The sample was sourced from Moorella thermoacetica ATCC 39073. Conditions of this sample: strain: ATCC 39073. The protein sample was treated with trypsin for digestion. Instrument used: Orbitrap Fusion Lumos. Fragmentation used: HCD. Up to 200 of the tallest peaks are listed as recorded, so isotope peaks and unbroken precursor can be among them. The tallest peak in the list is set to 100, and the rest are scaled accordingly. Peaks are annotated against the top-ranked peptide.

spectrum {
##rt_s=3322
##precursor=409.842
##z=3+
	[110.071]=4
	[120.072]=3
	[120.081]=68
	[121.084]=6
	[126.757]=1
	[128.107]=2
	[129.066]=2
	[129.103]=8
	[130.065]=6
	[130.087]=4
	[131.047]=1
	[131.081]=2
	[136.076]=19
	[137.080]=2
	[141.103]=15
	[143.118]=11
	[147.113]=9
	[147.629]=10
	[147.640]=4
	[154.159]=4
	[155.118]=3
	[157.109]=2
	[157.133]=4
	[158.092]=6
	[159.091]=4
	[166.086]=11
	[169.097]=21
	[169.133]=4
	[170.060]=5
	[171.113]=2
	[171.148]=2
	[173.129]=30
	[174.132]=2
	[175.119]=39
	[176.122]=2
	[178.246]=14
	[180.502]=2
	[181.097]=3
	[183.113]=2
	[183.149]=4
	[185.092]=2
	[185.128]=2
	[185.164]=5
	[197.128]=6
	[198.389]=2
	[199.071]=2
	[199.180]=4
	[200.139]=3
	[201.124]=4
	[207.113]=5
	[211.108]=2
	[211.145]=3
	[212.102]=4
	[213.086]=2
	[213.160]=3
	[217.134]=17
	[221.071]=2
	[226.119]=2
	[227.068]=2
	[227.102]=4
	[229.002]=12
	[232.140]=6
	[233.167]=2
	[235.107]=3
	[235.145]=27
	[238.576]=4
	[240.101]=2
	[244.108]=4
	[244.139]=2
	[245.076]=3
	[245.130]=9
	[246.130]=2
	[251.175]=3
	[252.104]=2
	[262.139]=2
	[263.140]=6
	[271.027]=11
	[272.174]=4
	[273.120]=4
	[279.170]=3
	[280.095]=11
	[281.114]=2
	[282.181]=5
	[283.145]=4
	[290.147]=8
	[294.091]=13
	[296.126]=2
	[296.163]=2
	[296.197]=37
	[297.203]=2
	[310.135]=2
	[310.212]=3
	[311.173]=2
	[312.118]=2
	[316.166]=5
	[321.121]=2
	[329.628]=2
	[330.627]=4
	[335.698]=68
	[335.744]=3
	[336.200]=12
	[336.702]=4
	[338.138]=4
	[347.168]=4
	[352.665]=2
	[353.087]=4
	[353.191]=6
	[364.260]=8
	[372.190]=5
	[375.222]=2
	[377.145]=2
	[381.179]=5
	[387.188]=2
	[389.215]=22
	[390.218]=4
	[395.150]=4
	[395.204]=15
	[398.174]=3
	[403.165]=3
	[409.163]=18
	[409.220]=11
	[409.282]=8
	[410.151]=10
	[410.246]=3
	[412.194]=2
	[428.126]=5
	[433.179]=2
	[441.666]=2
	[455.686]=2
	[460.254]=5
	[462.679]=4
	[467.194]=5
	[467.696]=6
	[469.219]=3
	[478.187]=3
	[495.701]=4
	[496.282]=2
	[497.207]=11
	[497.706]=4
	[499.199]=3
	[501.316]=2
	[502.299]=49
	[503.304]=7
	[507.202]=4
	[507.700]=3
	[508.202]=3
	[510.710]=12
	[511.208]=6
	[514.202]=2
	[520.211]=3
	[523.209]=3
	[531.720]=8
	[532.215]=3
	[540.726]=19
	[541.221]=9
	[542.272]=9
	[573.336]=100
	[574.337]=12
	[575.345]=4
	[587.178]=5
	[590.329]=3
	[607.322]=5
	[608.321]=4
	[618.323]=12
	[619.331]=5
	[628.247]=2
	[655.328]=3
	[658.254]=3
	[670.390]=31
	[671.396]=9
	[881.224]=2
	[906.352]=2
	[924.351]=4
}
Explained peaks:
imm F	120.08
imm F isotope	121.08
imm Y	136.08
imm Y isotope	137.08
y(1)-H2O	157.11
y(1)-NH3	158.09
y(1)	175.12
y(1) isotope	176.12
a(2)	207.11
y(2)	232.14
b(2)	235.11
internal SAGG	273.12
y(3)	395.20
y(7) 2+	433.18
y(9) 2+	497.21
y(9) 2+ isotope	497.71
y(10)-H2O 2+	531.72
y(10) 2+	540.73
y(4)	542.27
b(6)	587.18
Candidates, best first: {"FSAGGEVFYGR + a calcium ion in place of two protons (+37.947 Da) (site open)": "moderate"}